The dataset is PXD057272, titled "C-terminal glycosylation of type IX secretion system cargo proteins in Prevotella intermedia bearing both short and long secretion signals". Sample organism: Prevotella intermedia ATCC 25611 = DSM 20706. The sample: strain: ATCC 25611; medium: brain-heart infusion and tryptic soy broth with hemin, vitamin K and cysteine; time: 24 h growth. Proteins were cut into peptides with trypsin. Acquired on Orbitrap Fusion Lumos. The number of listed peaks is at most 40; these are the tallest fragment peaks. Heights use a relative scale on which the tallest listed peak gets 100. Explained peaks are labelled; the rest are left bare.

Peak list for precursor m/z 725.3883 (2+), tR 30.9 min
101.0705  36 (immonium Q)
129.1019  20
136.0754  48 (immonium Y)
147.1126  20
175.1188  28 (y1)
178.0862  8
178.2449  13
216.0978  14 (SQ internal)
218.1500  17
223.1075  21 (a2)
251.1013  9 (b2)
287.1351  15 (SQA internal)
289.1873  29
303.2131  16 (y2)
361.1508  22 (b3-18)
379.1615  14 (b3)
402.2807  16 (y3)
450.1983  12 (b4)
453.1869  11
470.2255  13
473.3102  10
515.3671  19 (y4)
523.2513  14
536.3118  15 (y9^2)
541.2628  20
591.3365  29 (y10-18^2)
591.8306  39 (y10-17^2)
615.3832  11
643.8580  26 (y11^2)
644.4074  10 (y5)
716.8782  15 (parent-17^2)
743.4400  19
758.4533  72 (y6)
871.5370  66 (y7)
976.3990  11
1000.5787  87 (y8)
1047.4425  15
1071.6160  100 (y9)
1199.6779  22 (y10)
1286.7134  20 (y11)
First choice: YSQAEINELVKR (0.99)
PTMs: none
Elemental formula: C63H104N18O21
Calculated mass: 1448.7623 Da
Bond coverage: 11 of 11
Observed mass: 1448.762 Da
Order taken from the database: none